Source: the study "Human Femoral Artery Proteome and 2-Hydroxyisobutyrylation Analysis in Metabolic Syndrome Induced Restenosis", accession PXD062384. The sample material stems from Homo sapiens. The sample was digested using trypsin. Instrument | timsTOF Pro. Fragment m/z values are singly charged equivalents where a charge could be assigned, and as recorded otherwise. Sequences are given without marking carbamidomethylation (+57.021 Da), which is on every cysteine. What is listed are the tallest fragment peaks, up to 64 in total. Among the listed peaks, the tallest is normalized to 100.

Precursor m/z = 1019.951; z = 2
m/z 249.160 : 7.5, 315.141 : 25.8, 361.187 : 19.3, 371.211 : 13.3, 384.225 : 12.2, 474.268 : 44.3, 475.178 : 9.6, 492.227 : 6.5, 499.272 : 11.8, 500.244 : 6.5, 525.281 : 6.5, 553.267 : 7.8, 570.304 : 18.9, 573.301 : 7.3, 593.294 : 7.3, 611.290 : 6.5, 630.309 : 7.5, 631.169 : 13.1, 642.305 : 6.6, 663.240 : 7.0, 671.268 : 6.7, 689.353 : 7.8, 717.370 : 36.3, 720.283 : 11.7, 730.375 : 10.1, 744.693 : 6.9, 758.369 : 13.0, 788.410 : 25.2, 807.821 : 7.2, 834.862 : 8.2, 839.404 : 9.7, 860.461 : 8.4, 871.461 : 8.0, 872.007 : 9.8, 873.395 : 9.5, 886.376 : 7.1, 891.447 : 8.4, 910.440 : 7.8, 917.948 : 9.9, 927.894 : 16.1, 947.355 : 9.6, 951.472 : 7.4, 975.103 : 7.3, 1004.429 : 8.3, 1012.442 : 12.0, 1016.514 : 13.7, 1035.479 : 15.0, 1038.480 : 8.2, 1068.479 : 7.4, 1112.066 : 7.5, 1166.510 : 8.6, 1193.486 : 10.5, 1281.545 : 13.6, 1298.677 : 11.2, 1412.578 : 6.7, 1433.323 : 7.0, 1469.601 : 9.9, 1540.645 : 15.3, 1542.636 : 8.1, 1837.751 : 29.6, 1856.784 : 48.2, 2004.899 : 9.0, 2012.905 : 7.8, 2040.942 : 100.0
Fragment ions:
y(3)	361.187
b(3)	371.211
y(4)	474.268
b(4)	499.272
b(5)	570.304
y(6)	717.370
a(7)	730.375
b(7)	758.369
y(7)	788.410
y(15)^2	834.862
b(8)	873.395
y(16)^2	927.894
b(9)	1004.429
y(9)	1035.479
y(10)	1166.510
y(11)	1281.545
y(12)	1412.578
y(13)	1469.601
y(14)	1540.645
y(16)-NH3	1837.751
Ranked matches:
1) LAWQAGMDMCSAGWLADR, probability 0.99
Monoisotopic mass: 2037.8859 Da
Intensity explained: 39%
Backbone bonds with an ion: 12 of 17
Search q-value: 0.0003
Protein: Aggrecan core protein (ACAN, P16112)
Location: 288-305
Protein's organism: Homo sapiens
Neutral mass: 2037.887 Da
Stretches of unproven order: L1-A2, C10-S11, G13-W14, A16-R18